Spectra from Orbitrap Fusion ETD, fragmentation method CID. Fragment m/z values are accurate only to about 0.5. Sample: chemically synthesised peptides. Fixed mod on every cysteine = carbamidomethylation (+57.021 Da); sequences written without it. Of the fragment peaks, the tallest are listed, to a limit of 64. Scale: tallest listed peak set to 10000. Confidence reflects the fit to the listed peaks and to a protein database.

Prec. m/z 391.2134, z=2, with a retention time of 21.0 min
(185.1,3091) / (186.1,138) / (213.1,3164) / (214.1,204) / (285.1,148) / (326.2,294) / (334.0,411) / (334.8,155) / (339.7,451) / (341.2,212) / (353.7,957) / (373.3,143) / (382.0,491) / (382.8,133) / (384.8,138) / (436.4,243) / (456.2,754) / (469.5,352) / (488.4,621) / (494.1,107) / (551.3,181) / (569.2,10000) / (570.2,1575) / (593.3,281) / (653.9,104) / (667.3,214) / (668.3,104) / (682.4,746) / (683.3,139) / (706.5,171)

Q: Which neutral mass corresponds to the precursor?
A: It is 780.412 Da, since (m/z − 1.00728) × 2 gives that value.

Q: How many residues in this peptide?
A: A total of 8 residues.

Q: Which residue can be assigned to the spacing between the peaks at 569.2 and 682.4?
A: The match is leucine or isoleucine (L/I): gap 113.2, residue mass 113.1.

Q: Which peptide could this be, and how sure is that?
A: VLLDHGAG
Estimated probability: 99%

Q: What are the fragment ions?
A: 569.2 is y6 | 213.1 is b2 | 185.1 is a2 | 570.2 is y6 M+1 | 353.7 is b7²⁺ | 456.2 is y5 | 682.4 is y7 | 326.2 is b3 | 341.2 is y4 | 683.3 is y7 M+1

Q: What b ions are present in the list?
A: b2, b3 and b7.

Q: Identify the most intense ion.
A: m/z 569.2: y6, the last 6 residues (LDHGAG), charge 1+.

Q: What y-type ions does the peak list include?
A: y4, y5, y6 and y7.

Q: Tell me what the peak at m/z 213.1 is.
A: That peak, m/z 213.1, is b2: the first 2 residues (VL), charge 1+.